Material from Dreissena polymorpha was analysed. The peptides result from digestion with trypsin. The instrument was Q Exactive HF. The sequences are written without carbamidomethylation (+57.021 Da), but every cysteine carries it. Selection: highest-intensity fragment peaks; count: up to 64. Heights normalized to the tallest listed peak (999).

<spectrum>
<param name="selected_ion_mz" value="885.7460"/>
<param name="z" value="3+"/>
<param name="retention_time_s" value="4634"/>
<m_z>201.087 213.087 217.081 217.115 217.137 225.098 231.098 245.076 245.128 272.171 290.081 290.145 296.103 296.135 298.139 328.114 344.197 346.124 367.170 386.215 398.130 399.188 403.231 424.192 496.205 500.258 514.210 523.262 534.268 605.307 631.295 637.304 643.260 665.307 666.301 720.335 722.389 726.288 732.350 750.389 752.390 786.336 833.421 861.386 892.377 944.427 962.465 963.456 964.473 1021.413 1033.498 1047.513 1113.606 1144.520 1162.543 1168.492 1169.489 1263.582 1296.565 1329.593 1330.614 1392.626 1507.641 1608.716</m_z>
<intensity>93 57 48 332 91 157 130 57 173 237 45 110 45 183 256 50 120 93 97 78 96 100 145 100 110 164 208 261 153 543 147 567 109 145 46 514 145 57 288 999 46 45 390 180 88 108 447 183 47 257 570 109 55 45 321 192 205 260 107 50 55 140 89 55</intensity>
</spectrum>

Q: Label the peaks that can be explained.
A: 290.145 y2; 403.231 y3; 534.268 y4; 605.307 y5; 720.335 y6; 833.421 y7; 962.465 y8; 1033.498 y9; 1162.543 y10; 1507.641 y13; 1608.716 y14; 225.098 b2; 296.135 b3; 367.170 b4; 424.192 b5; 523.262 b6; 637.304 b7; 750.389 b8; 1047.513 b11; 1263.582 b13; 1392.626 b14; 1144.520 y10-H2O; 944.427 y17-H2O(2+); 722.389 a8; 201.087 int AE; 213.087 int ET-H2O; 217.081 int TD; 231.098 int ET; 245.076 int DE; 298.139 int PAE; 328.114 int ETD-H2O; 346.124 int ETD; 399.188 int PAET; 514.210 int PAETD; 643.260 int PAETDE

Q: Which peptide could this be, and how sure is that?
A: SHAAGVNIPAETDETEAEIDAMIDR
Estimated probability: 99%
Competing matches: none